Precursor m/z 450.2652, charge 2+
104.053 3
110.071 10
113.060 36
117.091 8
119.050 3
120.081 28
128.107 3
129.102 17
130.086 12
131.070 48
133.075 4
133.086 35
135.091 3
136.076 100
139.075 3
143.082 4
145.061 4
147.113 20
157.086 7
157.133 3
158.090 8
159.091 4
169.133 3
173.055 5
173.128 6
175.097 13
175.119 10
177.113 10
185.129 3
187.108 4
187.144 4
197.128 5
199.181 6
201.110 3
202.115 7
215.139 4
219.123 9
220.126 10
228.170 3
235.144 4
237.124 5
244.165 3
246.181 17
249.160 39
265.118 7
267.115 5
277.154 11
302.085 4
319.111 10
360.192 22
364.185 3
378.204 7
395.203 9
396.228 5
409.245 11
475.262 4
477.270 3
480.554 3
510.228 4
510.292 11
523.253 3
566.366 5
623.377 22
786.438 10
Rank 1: LYLTYVK, 0.99
PTMs: none | Molecular formula: C45H70N8O11 | Monoisotopic mass: 898.5164 Da | Matched intensity: 44% | Backbone bonds with an ion: 6 of 6 | Neutral mass: 898.516 Da | Order taken from the database: none
Marked peaks: y1-H2O 129.102 | y1-NH3 130.086 | imm Y 136.076 | y1 147.113 | y2-H2O 228.170 | y2 246.181 | a2 249.160 | b2 277.154 | internal YLT-H2O 360.192 | internal TYV 364.185 | internal YLT 378.204 | y3 409.245 | internal LTYV 477.270 | y4 510.292 | y5 623.377 | y6 786.438

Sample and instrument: The material is from Drosophila melanogaster. Digestion enzyme: trypsin. The fragmentation method was HCD, and the measurements were made on Q Exactive.